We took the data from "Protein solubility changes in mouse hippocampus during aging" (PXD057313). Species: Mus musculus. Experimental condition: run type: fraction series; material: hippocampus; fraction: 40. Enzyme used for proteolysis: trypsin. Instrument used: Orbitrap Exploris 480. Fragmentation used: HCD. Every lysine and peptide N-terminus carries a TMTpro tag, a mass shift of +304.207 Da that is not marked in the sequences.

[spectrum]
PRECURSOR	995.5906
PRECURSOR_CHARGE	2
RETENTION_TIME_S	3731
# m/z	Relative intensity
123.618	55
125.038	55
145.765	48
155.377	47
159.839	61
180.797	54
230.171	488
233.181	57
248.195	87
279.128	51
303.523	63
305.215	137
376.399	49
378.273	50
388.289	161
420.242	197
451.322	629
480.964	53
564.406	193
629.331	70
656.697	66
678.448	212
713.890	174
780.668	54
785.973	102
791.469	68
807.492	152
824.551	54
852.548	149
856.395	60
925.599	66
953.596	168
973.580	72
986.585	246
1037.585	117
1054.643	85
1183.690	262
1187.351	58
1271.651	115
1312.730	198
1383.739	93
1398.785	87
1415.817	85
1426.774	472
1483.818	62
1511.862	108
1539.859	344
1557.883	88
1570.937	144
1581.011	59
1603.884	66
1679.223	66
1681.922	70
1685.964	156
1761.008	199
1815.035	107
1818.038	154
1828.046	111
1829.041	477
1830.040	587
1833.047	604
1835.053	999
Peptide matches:
#1 DKTTEENIK | 99%
Mods: only the fixed ones
Molecular formula: C68[13C]21H151N15[15N]6O28
Theoretical neutral mass: 1989.1564 Da
Matched intensity: 42%
Protein's organism: Mus musculus
Order not shown by the fragments: none
Assignments: y1 = 451.322, b7 = 1426.774, b8 = 1539.859, b5 = 1183.690, precursor-H2O(2+) = 986.585, y3 = 678.448, b6 = 1312.730, b1 = 420.242, y2 = 564.406, b7(2+) = 713.890, b3 = 953.596, y4 = 807.492, b2 = 852.548, y8 = 1570.937, cleaved tag = 305.215, y6 = 1037.585, a8 = 1511.862, y8(2+) = 785.973, a7 = 1398.785, b4 = 1054.643, a3 = 925.599, a2 = 824.551